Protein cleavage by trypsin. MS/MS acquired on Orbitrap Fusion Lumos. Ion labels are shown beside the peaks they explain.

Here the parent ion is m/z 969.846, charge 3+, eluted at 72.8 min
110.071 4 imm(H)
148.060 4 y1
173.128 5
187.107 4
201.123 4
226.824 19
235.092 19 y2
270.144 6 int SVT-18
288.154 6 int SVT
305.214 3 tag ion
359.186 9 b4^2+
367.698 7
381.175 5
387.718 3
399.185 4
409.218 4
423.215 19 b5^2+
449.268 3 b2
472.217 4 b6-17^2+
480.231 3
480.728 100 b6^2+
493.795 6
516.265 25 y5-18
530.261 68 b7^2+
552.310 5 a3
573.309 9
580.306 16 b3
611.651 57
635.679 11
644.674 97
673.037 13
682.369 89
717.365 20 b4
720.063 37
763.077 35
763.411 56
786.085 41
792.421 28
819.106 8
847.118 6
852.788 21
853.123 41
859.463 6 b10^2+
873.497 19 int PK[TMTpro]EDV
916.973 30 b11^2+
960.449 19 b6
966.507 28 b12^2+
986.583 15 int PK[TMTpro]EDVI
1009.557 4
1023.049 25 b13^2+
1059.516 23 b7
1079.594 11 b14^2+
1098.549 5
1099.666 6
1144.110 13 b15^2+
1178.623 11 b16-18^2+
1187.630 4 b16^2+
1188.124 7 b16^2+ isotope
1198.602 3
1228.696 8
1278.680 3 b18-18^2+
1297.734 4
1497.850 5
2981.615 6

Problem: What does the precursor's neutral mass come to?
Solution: M = (m/z − 1.00728) × 3 = 2906.516 Da.

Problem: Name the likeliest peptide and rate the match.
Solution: [TMTpro]-SGMHQDVPK[TMTpro]EDVIIESVTVSE [99%]

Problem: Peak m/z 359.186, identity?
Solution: m/z 359.186 is b4^2+: the first 4 residues (SGMH), charge 2+.

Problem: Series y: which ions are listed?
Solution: y1 and y2.

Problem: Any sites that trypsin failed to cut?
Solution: Count: 1. Location: after K9.

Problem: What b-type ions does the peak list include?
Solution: b2, b3, b4, b5, b6, b7, b10, b11, b12, b13, b14, b15 and b16.